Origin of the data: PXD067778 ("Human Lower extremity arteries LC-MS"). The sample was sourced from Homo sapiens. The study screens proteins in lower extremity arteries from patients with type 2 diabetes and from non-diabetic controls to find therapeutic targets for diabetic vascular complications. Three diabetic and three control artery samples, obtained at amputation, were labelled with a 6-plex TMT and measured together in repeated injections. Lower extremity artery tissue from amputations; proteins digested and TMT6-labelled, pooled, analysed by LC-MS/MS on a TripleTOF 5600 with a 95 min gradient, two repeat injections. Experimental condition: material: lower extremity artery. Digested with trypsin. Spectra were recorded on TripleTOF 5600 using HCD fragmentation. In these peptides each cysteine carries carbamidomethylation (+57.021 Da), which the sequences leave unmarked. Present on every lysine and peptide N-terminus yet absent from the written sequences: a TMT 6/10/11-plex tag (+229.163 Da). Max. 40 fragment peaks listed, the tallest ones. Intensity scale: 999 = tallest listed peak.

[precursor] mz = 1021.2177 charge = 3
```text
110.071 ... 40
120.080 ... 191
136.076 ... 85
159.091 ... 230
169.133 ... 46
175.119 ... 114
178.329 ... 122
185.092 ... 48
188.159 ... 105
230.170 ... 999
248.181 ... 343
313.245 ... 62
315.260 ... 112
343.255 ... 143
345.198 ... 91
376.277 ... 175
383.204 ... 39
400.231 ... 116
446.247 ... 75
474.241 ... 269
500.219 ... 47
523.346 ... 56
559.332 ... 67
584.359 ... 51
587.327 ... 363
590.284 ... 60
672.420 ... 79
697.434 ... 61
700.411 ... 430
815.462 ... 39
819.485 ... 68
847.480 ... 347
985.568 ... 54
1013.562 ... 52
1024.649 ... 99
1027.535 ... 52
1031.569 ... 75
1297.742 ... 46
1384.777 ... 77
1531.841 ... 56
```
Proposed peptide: DELLFPSWEALFSGSEGPLKPGAR
Confidence: 99%
Alternatives: none
PTMs: only the fixed ones; Molecular formula: C136[13C]8H219N31[15N]2O40; Precursor mass error: -0.4 ppm; Intensity explained: 71%; Bonds covered: 12 of 23; From protein: Collagen alpha-1(XVIII) chain (COL18A1, P39060); Residues: 1647-1670; Taxon: Homo sapiens; Observed mass: 3060.631 Da
Peak identities: 230.170: intact tag; 700.411: b4; 587.327: b3; 847.480: b5; 474.241: b2; 159.091: imm(W); 120.080: imm(F); 400.231: y4; 175.119: y1; 1024.649: y8; 345.198: b1; 672.420: a4; 1384.777: y12; 1031.569: b7; 446.247: a2; 819.485: a5; 559.332: a3; 1531.841: y13; 1013.562: b7-H2O; 185.092: internal PS; 500.219: internal PSWE; 1297.742: y11; 383.204: y4-NH3